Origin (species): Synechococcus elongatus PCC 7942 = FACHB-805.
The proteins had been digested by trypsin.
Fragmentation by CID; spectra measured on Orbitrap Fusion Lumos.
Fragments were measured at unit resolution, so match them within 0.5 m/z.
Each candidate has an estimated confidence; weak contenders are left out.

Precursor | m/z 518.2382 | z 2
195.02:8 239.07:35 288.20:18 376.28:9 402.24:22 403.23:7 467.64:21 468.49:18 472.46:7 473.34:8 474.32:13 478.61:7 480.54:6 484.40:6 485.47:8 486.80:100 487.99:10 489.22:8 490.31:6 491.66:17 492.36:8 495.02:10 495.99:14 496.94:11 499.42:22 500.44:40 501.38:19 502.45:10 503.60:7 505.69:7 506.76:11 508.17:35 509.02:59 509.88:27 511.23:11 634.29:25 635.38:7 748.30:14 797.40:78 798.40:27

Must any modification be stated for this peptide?
Yes. On the peptide: carbamidomethylation on C4.

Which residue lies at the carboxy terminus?
Residue: arginine (R).

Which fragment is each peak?
288.20 (y2), 474.32 (y4), 634.29 (y5), 797.40 (y6), 239.07 (b2), 402.24 (b3), 748.30 (b6), 509.02 (prec-H2O^2), 403.23 (b3+i), 635.38 (y5+i), 798.40 (y6+i)

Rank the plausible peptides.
{"THYC(+57.02)GELR": "99%"}

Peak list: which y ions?
y2, y4, y5 and y6.

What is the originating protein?
Aspartate--tRNA(Asp/Asn) ligase (aspS, Q31NM6), residues 3 to 10 (shared; other genes: 1).

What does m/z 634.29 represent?
The peak at m/z 634.29 belongs to y5, i.e. the last 5 residues (CGELR), charge 1+.